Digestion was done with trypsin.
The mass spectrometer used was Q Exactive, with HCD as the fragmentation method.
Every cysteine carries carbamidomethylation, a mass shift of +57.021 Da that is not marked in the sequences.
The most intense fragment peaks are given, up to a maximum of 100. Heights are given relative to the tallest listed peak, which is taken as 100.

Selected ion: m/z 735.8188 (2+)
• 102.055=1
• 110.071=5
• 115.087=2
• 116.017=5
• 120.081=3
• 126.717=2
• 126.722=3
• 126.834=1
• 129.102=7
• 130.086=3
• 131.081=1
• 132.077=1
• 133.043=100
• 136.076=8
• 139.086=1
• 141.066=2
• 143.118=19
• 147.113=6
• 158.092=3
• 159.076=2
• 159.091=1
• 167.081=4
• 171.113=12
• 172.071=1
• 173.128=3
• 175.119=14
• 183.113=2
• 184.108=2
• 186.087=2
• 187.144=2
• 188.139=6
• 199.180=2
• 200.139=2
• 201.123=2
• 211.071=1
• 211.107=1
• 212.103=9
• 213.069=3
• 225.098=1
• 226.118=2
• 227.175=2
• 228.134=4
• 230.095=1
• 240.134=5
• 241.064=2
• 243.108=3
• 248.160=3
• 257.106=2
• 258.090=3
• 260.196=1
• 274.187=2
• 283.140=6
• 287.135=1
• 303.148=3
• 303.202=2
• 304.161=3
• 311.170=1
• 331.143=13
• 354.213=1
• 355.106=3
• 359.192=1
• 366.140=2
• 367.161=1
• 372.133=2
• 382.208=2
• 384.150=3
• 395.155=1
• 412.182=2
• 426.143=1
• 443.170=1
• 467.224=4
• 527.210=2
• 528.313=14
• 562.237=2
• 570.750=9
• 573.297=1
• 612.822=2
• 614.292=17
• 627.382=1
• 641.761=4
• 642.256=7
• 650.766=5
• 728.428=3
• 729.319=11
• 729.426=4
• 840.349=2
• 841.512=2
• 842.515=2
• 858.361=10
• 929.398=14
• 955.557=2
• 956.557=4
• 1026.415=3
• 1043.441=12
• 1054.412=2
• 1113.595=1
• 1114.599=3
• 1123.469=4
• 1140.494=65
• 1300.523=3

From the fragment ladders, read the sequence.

For the precursor at m/z 735.8188 in charge state 2+, the neutral mass is 1469.623 Da.

From a start of water plus a proton (19.018), the y ions read from the C-terminal end:
y1 175.119: +156.101 = R
y2 304.161: +129.042 = E
y3 467.224: +163.063 = Y
y4 614.292: +147.068 = F
y5 729.319: +115.027 = D
y6 858.361: +129.042 = E
y7 929.398: +71.037 = A
y8 1043.441: +114.043 = N
y9 1140.494: +97.053 = P
y10 1300.523: +160.029 = C(+57.02)
From the last y ion to the whole peptide (MH+): 170.11 = a gap consistent with A + V, or G + L/I

b ladder as read from the N-terminus, with a proton (1.007) as the base:
b2 171.113: +170.106 = a gap consistent with A + V, or G + L/I
b3 331.143: +160.030 = C(+57.02)

These steps get as far as <170.106>CPNAEDFYER, leaving the gaps open.

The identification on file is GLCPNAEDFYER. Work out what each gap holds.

Gap 170.106 -> GL (170.106)
Whole peptide: calculated 1469.625 Da, measured 1469.623.

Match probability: 99%
Annotation: imm C(cam) 133.043, y9 1140.494, a2 143.118, y4 614.292, y1 175.119, y7 929.398, b3 331.143, y8 1043.441, b2 171.113, y5 729.319, y6 858.361, PN internal 212.103, y9²⁺ 570.750, imm Y 136.076, y10-NH3²⁺ 642.256, PNA internal 283.140, y10²⁺ 650.766, y10-H2O²⁺ 641.761, y3 467.224, y9-NH3 1123.469, y2 304.161, a3 303.148, CP internal 258.090, y8-NH3 1026.415, y10 1300.523, y1-NH3 158.092, imm F 120.081, CPN internal 372.133, PNAED internal 527.210, NA internal 186.087, y9-NH3²⁺ 562.237, PN-CO internal 184.108, PNAE internal 412.182, y6-H2O 840.349, CP-CO internal 230.095, y2-NH3 287.135, imm E 102.055, CPNA internal 443.170